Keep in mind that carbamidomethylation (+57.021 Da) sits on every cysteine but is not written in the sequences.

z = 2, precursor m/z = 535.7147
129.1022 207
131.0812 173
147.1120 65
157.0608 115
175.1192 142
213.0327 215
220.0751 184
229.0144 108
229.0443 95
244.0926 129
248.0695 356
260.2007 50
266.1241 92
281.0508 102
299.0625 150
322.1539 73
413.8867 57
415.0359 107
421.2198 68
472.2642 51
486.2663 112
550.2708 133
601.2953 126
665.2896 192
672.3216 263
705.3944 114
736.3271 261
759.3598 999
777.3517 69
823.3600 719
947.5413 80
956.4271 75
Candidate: SCSADEVM[Oxidation]R
Confidence: 99%
Formula: C39H67N13O18S2 | Calculated monoisotopic mass: 1069.4168 Da | Intensity explained: 59% | Cleavages seen: 7 of 8 | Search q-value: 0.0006 | Measured neutral mass: 1069.415 Da | Residues the ladder does not order: S1-C2
Interpreted peaks: 175.1192 is y1 +R, 322.1539 is y2 +M[Oxidation], 421.2198 is y3 +V, 550.2708 is y4 +E, 665.2896 is y5 +D, 736.3271 is y6 +A, 823.3600 is y7 +S, 248.0695 is b2 +SC, 486.2663 is y4-CH4SO, 601.2953 is y5-CH4SO, 759.3598 is y7-CH4SO, 220.0751 is a2

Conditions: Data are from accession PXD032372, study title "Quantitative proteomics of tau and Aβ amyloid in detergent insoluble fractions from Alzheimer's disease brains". Species: Homo sapiens. Sample details: material: frontal cortex; clinical group: Alzheimer's disease. Digestion was done with trypsin. Instrument: Orbitrap Eclipse (fragmentation by HCD).